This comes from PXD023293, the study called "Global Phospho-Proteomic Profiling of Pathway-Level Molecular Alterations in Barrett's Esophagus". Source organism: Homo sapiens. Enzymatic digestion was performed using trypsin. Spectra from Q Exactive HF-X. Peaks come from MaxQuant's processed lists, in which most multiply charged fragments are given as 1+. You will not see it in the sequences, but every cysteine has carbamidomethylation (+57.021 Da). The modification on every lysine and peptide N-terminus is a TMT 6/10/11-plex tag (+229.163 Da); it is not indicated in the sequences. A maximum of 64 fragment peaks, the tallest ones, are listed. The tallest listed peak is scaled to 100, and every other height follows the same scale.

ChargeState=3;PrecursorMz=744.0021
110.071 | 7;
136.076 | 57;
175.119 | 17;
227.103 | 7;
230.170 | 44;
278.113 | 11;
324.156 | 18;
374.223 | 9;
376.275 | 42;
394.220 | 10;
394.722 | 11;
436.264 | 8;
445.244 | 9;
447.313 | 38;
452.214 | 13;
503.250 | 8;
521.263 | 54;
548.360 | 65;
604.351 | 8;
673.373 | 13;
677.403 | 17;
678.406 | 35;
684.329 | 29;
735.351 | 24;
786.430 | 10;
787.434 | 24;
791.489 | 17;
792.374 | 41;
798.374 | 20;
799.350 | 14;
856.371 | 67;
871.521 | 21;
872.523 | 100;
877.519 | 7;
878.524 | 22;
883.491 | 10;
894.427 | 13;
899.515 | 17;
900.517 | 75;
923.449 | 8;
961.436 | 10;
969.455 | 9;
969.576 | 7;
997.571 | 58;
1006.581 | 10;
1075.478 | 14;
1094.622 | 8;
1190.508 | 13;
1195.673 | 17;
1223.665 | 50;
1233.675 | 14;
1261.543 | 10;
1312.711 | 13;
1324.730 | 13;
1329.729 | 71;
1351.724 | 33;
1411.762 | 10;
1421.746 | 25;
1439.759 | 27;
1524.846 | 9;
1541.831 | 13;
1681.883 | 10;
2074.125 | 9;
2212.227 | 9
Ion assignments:
- y1, 175.119
- y7, 798.374
- y8, 961.436
- y9, 1075.478
- y10, 1190.508
- y11, 1261.543
- b2, 374.223
- b3, 521.263
- b4, 684.329
- b5, 799.350
- b6, 856.371
- b7, 969.455
- b3-18, 503.250
- b5-64, 735.351
- b6-64, 792.374
- imm(Y), 136.076
- tag ion, 230.170
Leading candidate: GSM(ox)YDGLADNYNYGTTSR (almost certain, 99%)
Modified residues: oxidation on M3; Calculated monoisotopic mass: 2228.9847 Da; Share of listed intensity explained: 30%; Bonds covered: 11 of 17; Protein: Plakophilin-1 (PKP1, Q13835); Location: 68-85; Measured neutral mass: 2228.984 Da